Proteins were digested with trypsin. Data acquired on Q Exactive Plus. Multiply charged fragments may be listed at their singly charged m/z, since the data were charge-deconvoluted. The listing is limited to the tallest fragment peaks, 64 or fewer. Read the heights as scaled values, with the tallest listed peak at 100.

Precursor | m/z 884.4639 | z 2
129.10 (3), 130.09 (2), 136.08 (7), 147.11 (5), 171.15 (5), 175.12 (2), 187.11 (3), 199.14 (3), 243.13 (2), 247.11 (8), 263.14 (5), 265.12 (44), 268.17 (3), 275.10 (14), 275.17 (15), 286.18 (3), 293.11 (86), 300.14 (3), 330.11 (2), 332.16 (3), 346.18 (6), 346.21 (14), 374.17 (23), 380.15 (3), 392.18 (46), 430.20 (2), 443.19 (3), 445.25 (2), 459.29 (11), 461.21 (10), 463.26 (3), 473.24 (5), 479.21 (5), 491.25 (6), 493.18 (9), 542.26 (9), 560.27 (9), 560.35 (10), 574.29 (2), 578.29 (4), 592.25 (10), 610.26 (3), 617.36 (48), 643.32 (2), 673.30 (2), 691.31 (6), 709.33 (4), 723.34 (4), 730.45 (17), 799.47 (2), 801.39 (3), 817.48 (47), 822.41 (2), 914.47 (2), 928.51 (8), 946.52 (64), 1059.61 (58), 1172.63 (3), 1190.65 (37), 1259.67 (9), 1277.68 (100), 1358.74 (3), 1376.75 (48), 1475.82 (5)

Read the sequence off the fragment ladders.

A precursor at m/z 884.4639 with charge 2+ means a neutral mass of 1766.913 Da.

The y series goes from the C-terminus, and its starting value is water plus a proton (19.018):
y1 147.11: +128.09 = K
y(n) 275.17: +128.06 = a gap (could be Q, or A + G, in either order)
y(n) 346.21: +71.04 = A
y(n) 459.29: +113.08 = L/I
y(n) 560.35: +101.06 = T
y(n) 617.36: +57.01 = G
y(n) 730.45: +113.09 = L/I
y(n) 817.48: +87.03 = S
y(n) 946.52: +129.04 = E
y(n) 1059.61: +113.09 = L/I
y(n) 1190.65: +131.04 = M
y(n) 1277.68: +87.03 = S
y(n) 1376.75: +99.07 = V
y(n) 1475.82: +99.07 = V
From the end of the y ladder to the whole peptide (MH+): 292.10 = a gap (could be E + Y, in either order)

b series read N-terminus first; origin at a proton (1.007):
b2 293.11: +292.10 = a gap (could be E + Y, in either order)
b3 392.18: +99.07 = V
b4 491.25: +99.07 = V
b5 578.29: +87.04 = S
b6 709.33: +131.04 = M
b7 822.41: +113.08 = L/I

These steps get as far as [292.10]VVSMLESLGTLA[128.06]K, leaving the gaps open. Read L as L or I.

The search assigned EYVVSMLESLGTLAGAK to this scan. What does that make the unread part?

292.10 = EY (calculated 292.106)
128.06 = GA (calculated 128.059)
Whole peptide: calculated 1766.912 Da, measured 1766.913.

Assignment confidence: near certain, 99%
Peak assignments:
129.10: y1-H2O
130.09: y1-NH3
136.08: imm(Y)
147.11: y1
171.15: internal VV-CO
187.11: internal VS
199.14: internal VV
243.13: internal LE
263.14: internal YV
265.12: a2
268.17: internal VVS-H2O
275.10: b2-H2O
275.17: y3
286.18: internal VVS
293.11: b2
332.16: internal SML
346.21: y4
374.17: b3-H2O
392.18: b3
459.29: y5
461.21: internal SMLE
463.26: a4
473.24: b4-H2O
491.25: b4
560.27: b5-H2O
560.35: y6
578.29: b5
617.36: y7
691.31: b6-H2O
709.33: b6
730.45: y8
799.47: y9-H2O
817.48: y9
822.41: b7
928.51: y10-H2O
946.52: y10
1059.61: y11
1172.63: y12-H2O
1190.65: y12
1259.67: y13-H2O
1277.68: y13
1358.74: y14-H2O
1376.75: y14
1475.82: y15